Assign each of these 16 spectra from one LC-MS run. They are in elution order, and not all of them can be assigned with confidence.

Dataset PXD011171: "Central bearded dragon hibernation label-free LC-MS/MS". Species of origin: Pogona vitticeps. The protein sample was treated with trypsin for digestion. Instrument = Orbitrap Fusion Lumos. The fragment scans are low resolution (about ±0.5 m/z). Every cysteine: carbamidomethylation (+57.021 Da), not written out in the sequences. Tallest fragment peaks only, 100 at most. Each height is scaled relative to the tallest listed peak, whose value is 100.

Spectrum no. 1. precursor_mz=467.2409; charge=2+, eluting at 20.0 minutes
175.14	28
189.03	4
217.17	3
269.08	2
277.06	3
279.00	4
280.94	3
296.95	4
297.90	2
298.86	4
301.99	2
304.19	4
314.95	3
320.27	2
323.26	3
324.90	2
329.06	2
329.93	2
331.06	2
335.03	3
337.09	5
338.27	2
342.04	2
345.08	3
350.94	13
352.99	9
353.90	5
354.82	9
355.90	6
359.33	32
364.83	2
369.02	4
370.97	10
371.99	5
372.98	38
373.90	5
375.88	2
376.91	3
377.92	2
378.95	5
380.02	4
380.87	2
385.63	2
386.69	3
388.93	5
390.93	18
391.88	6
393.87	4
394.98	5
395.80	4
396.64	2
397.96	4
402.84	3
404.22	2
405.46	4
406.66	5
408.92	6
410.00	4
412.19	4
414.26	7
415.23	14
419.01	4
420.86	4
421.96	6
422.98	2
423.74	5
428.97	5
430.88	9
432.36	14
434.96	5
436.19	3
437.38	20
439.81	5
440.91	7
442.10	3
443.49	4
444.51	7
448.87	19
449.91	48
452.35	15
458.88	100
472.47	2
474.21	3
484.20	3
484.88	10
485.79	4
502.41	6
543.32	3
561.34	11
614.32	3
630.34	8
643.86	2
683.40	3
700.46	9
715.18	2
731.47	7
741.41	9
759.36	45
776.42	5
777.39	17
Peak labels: nothing assigned
Hits: not identified
Precursor neutral mass: 932.467 Da

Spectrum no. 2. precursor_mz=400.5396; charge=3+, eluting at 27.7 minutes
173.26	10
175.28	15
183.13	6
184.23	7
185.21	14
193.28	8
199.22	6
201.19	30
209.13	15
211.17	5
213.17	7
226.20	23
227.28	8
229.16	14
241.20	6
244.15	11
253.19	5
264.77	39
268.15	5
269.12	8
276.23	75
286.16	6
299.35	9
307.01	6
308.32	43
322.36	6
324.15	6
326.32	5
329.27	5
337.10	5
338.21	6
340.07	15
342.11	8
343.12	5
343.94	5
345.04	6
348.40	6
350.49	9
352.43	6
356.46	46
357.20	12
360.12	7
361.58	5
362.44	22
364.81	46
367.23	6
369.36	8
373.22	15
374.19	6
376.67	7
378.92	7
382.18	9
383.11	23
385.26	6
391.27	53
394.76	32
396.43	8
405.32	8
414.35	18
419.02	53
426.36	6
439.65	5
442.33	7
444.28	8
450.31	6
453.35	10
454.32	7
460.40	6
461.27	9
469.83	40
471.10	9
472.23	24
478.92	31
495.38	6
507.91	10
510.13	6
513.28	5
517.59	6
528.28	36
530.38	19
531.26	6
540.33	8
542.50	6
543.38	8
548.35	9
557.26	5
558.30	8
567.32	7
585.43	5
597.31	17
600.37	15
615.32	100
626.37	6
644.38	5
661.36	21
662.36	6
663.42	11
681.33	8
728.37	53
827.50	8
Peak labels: nothing assigned
Hits: not identified
Precursor neutral mass: 1198.597 Da

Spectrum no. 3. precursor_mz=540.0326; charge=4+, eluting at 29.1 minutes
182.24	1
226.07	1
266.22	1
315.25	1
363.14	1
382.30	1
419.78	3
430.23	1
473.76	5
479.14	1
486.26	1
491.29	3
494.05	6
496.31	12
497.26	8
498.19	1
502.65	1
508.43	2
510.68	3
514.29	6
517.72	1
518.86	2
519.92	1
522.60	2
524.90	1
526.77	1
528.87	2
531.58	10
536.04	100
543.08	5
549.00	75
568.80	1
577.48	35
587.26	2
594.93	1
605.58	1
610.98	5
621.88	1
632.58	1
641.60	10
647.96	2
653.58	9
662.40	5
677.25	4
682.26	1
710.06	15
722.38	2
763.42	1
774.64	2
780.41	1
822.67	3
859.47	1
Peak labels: y11 3+ (473.76), b5-H2O (496.31), b13 3+ (508.43), b5 (514.29), y13 3+ (549.00), y9 2+ (577.48), y14 3+ (587.26), y10 2+ (641.60), y16 3+ (653.58), y17 3+ (677.25), y11 2+ (710.06), y13 2+ (822.67)
Hits:
1. QAKADPQHKPHRQMLSER - secure
Molecular formula: C90H149N33O27S | Error: -0.4 ppm | Bond coverage: 8 of 17 | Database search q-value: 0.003 | Precursor neutral mass: 2156.101 Da | Residues the ladder does not order: K3-A4, P6-Q7, P10-Q13, M14-R18

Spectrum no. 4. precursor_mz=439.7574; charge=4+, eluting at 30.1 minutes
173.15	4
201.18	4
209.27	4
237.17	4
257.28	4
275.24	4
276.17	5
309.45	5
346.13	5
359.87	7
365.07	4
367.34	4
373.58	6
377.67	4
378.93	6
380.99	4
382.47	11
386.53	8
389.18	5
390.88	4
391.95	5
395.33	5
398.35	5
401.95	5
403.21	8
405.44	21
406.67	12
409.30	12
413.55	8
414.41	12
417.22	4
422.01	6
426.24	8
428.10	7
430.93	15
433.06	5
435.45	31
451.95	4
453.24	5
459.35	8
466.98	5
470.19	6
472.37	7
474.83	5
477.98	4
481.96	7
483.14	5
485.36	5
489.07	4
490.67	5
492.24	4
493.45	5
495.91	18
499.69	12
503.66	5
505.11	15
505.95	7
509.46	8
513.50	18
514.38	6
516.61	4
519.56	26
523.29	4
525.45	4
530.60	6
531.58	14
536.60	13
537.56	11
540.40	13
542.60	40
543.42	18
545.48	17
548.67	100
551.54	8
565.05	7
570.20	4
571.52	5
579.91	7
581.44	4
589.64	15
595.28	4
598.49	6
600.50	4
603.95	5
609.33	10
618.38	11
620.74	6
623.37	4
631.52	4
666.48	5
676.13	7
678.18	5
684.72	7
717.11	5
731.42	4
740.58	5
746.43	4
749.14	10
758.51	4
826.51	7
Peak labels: nothing assigned
Hits: unidentified
Precursor neutral mass: 1755.000 Da

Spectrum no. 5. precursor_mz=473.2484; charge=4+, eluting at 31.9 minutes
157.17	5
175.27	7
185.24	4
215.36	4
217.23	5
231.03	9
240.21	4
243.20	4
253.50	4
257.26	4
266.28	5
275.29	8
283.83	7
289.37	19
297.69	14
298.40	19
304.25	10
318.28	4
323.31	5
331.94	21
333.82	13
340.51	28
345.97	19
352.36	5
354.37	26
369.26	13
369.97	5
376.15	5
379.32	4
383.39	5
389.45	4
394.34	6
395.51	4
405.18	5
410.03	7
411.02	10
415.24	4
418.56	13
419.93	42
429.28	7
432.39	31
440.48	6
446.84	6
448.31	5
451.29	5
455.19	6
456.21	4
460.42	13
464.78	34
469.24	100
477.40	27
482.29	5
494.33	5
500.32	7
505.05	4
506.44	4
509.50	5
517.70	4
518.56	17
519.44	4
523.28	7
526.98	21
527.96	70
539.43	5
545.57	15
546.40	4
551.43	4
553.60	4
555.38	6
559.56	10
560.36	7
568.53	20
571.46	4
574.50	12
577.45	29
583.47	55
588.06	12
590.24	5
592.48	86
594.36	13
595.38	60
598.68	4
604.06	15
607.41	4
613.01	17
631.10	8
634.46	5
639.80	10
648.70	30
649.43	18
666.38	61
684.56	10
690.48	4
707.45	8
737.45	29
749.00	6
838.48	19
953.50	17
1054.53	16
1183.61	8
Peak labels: nothing assigned
Hits: none found
Precursor neutral mass: 1888.964 Da

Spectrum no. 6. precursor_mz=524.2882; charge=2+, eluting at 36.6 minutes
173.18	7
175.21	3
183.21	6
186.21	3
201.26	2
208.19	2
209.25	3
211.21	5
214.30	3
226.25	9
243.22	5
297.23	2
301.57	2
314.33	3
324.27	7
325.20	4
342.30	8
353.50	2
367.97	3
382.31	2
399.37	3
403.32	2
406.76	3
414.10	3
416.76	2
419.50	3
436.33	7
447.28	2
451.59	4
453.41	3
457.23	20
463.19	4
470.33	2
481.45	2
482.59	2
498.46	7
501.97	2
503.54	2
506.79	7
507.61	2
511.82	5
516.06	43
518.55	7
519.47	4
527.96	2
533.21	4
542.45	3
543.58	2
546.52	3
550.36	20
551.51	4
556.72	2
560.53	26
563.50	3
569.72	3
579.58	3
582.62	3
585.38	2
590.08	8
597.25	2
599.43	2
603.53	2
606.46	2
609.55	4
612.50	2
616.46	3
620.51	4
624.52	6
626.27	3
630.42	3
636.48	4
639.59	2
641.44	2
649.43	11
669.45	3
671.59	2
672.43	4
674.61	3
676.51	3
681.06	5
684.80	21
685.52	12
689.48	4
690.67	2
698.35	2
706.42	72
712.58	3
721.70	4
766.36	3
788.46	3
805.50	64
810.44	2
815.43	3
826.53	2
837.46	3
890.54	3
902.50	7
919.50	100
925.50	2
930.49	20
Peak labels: y1 (175.21), b2-NH3 (226.25), b2 (243.22), a3 (314.33), b3-H2O (324.27), b3 (342.30), y5 (706.42), y6-NH3 (788.46), y6 (805.50), y7-NH3 (902.50), y7 (919.50)
Hits:
1. KNVPRDYR - probable
Molecular formula: C45H74N16O13 | Error: -0.3 ppm | Bond coverage: 4 of 7 | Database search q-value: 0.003 | Precursor neutral mass: 1046.562 Da | Residues the ladder does not order: P4-Y7

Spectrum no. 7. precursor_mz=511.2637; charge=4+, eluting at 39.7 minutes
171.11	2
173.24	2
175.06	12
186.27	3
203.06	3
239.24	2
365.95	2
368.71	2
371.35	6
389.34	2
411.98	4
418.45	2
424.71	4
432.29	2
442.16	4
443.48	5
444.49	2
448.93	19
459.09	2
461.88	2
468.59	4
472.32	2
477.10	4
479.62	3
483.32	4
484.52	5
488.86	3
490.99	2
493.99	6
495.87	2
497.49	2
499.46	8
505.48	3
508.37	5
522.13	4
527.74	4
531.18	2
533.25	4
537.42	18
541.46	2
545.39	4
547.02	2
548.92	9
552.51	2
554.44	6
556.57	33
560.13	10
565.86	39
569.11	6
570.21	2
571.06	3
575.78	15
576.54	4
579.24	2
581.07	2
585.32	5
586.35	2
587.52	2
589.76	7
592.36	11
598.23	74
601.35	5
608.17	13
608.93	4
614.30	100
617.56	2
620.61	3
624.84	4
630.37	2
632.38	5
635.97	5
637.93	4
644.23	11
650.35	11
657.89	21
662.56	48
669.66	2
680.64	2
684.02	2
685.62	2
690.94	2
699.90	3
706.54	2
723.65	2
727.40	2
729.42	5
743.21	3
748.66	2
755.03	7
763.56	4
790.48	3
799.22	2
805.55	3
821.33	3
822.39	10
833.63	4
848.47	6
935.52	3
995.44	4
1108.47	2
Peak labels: nothing assigned
Hits: no confident match
Precursor neutral mass: 2041.026 Da

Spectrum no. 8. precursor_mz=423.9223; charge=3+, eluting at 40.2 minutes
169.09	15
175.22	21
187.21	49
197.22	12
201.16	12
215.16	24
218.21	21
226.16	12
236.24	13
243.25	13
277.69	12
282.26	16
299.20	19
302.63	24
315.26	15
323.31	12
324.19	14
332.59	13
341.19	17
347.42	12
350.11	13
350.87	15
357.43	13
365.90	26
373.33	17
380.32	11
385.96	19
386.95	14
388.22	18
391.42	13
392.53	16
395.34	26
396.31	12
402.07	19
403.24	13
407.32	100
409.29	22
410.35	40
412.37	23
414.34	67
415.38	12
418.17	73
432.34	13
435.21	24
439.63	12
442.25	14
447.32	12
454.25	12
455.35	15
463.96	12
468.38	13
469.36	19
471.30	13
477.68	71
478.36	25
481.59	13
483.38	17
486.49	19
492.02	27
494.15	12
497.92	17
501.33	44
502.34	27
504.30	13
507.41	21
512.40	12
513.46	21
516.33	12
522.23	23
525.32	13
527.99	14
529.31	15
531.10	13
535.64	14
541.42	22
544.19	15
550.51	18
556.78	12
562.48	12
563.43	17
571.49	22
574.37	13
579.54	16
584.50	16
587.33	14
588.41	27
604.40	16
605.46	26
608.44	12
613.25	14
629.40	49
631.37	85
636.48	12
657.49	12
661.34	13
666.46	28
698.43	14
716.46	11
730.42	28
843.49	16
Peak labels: y2 (218.21), y6 2+ (315.26), y7 2+ (365.90), y4 (414.34), y4 isotope (415.38), precursor-H2O 3+ (418.17), b9 2+ (477.68), y9 2+ (486.49), y5 (501.33), b11 2+ or y11-H2O 2+ (562.48), y11 2+ (571.49), y6 (629.40), y7 (730.42), y8 (843.49)
Hits:
1. QGLQLTKSPVAK - secure
Molecular formula: C56H100N16O17 | Error: -0.1 ppm | Bond coverage: 9 of 11 | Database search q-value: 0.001 | Precursor neutral mass: 1268.745 Da | Residues the ladder does not order: G2-L3, A11-K12

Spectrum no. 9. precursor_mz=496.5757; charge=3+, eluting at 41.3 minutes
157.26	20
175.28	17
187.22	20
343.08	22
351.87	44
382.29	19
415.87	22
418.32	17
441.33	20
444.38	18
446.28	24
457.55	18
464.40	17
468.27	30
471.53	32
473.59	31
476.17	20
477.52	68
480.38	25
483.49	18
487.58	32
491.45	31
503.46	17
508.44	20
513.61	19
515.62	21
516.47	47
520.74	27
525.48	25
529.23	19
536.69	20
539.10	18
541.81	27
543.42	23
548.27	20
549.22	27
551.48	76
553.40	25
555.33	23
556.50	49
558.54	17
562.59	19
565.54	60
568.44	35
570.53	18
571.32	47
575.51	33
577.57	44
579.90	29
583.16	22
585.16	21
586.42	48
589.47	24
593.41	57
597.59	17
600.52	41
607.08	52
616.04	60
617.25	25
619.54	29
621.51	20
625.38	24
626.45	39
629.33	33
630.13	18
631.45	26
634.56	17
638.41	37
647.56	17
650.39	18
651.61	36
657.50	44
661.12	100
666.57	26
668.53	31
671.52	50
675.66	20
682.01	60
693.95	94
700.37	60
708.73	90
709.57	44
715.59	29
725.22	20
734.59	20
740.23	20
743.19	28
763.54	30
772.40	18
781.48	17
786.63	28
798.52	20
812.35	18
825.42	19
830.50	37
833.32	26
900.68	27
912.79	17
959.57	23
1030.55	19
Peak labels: y7 2+ (415.87), y4 (418.32), y8 2+ (480.38), b6 (529.23), y10 2+ (551.48), y5 (565.54), b11 2+ (586.42), y11 2+ (616.04), b13 2+ (671.52), y13 2+ (708.73), y7 (830.50), y8 (959.57), y9 (1030.55)
Hits:
1. AGEEAAEHQFTGIK - probable
Molecular formula: C64H98N18O23 | Error: +0.0 ppm | Bond coverage: 10 of 13 | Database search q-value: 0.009 | Precursor neutral mass: 1486.705 Da | Residues the ladder does not order: G2-E3, H8-Q9, G12-I13

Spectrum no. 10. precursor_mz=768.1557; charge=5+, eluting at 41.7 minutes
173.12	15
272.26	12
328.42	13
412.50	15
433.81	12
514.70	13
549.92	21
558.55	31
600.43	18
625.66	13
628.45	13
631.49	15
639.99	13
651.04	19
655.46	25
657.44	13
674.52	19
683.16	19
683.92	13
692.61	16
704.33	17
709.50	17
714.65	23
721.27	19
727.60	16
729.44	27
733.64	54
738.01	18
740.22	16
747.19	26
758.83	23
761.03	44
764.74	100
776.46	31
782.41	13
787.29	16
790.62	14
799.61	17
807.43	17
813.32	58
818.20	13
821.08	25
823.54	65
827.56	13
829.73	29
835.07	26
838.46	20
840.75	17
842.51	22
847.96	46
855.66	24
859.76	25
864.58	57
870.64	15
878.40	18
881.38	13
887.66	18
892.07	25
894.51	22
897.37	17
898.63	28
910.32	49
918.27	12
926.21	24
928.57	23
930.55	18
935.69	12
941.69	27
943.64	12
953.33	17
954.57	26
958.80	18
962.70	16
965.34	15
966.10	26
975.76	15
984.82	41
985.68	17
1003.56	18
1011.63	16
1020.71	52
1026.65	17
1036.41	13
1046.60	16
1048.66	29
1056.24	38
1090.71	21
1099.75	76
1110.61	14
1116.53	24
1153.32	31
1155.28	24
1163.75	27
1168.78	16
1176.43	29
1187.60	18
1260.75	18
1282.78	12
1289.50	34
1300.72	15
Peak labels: nothing assigned
Hits: unknown
Precursor neutral mass: 3835.742 Da

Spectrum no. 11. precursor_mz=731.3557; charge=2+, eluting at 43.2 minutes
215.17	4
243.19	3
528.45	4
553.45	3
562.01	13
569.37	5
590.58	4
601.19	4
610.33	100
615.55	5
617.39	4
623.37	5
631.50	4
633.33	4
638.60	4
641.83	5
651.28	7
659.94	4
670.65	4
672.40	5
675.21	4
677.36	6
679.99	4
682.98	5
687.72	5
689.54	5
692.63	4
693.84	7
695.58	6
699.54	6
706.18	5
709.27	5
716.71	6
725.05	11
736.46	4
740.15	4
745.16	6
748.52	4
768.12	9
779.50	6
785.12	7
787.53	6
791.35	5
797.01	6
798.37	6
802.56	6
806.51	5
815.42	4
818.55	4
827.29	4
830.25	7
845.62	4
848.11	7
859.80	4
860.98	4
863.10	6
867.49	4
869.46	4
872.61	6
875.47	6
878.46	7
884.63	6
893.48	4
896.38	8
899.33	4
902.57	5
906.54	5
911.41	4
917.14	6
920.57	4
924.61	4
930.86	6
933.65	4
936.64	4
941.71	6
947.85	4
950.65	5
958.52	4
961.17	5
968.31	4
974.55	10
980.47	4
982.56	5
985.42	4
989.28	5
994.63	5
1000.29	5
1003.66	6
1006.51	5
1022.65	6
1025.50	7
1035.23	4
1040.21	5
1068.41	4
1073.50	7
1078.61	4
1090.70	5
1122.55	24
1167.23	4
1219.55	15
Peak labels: a2 (215.17), b2 (243.19), y9 2+ (562.01), y4 (569.37), y10 2+ (610.33), b6-NH3 (677.36), y6 (768.12), b8-H2O (875.47), b8 (893.48), y7 (896.38), y8 (1025.50), y9 (1122.55), y10 (1219.55)
Hits:
1. ELPPEQAQYCVK - probable
Molecular formula: C64H100N16O21S | Error: -0.1 ppm | Bond coverage: 6 of 11 | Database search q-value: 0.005 | Precursor neutral mass: 1460.697 Da | Residues the ladder does not order: E1-L2, A7-Q8, Y9-K12

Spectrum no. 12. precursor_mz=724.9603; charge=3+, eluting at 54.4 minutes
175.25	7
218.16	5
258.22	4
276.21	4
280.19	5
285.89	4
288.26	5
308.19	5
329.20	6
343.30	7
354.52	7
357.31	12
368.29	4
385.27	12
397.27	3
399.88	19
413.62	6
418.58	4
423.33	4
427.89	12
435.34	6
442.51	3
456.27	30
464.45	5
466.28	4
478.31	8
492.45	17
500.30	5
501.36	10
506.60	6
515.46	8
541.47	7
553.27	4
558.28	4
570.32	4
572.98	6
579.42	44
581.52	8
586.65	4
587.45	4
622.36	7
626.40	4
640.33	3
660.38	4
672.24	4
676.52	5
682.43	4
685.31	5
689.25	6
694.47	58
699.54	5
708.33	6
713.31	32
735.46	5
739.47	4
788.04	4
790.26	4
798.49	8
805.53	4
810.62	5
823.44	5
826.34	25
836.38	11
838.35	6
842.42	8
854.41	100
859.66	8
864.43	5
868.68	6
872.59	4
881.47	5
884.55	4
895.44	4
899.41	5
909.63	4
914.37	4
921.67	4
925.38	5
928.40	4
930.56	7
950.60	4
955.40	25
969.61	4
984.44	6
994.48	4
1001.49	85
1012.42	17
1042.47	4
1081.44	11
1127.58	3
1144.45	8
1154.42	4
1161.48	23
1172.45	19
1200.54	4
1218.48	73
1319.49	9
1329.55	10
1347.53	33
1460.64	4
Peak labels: nothing assigned
Hits: no peptide assigned
Precursor neutral mass: 2171.859 Da

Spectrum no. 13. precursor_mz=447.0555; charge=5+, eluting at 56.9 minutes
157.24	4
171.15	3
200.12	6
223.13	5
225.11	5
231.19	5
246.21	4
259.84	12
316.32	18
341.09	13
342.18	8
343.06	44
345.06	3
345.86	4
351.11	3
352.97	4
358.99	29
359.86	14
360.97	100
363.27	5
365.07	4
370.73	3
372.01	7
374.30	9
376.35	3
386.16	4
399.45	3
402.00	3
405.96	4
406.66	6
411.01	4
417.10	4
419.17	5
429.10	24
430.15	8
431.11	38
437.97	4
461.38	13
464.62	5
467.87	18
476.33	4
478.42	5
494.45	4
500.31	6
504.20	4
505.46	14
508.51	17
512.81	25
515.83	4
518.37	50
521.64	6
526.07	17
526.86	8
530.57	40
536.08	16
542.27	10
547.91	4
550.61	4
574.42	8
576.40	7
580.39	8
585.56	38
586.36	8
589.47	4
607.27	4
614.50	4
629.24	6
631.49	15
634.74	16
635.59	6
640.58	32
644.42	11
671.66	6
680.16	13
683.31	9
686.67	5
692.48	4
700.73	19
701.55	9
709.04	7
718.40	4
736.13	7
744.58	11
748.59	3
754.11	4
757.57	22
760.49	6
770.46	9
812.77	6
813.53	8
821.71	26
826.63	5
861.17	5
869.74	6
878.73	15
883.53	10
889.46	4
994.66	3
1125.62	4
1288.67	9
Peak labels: b5 2+ (259.84), b6 2+ (316.32), y6 2+ (341.09), b5-H2O (500.31), b5 (518.37), y11 2+ (585.56), b6 (631.49), y12 2+ (634.74), b7 or y14 2+ (744.58)
Hits:
1. (-17.03)-QVPPLLIYGPFGTGKTFTLAK - outside chance
Precursor neutral mass: 2230.241 Da

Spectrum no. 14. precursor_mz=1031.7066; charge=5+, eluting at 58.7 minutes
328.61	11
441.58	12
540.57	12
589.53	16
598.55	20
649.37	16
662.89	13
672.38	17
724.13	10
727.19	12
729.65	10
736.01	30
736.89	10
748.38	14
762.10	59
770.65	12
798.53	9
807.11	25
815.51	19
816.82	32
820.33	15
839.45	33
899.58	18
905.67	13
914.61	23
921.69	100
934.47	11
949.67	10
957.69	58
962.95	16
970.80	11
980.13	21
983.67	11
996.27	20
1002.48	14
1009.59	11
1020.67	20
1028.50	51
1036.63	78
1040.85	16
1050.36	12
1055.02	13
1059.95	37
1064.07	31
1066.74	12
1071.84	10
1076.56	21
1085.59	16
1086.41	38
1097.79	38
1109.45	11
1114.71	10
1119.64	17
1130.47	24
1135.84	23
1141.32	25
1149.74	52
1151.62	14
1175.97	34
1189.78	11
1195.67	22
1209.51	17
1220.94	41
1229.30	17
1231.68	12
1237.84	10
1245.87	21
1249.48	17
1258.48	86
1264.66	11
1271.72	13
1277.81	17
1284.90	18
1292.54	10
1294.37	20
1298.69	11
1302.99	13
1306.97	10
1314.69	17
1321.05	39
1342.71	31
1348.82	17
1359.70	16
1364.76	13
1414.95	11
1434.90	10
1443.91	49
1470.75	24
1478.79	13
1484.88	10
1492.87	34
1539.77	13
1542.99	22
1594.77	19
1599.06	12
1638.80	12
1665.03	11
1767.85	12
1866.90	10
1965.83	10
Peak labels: nothing assigned
Hits: unidentified
Precursor neutral mass: 5153.497 Da

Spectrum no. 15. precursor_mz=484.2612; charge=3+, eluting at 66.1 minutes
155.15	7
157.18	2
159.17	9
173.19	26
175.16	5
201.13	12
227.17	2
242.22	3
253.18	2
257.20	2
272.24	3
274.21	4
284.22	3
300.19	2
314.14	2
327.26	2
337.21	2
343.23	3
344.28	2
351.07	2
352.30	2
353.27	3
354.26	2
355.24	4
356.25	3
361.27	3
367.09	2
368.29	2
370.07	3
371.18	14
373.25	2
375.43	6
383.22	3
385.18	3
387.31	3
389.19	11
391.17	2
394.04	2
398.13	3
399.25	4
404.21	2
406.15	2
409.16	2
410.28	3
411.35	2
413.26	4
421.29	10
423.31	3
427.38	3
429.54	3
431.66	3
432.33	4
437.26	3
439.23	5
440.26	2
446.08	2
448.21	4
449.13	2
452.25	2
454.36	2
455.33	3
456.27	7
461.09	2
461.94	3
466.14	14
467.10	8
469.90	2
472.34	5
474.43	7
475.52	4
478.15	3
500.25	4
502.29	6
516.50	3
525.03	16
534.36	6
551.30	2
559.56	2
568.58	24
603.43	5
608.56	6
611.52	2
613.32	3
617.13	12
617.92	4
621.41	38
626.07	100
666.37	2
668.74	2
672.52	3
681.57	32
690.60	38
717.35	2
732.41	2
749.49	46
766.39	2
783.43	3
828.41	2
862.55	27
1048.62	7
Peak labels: nothing assigned
Hits: not identified
Precursor neutral mass: 1449.762 Da

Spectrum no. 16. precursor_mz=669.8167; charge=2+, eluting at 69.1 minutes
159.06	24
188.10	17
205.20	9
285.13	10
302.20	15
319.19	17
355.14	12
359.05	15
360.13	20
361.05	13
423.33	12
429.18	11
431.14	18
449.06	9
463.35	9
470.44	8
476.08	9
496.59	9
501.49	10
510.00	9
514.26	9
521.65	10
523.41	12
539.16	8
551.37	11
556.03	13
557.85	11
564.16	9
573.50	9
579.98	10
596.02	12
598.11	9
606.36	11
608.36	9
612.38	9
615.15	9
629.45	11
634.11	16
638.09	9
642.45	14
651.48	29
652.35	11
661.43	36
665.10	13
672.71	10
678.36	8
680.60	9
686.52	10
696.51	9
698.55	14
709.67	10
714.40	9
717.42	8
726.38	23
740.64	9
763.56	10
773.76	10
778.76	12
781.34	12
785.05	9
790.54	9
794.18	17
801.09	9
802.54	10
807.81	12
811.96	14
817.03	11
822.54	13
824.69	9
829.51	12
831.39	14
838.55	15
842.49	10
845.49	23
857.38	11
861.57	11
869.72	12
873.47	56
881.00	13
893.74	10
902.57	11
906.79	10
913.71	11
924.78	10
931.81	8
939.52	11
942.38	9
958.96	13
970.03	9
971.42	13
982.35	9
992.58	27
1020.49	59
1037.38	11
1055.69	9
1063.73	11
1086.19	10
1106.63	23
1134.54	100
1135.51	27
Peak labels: immonium W (159.06), y1 (205.20), y2 (319.19), b6 (726.38), b7 (873.47), b8 (1020.49), b9 (1134.54), b9 isotope (1135.51)
Hits:
1. YGSRVYFFNW - uncertain
Precursor neutral mass: 1337.619 Da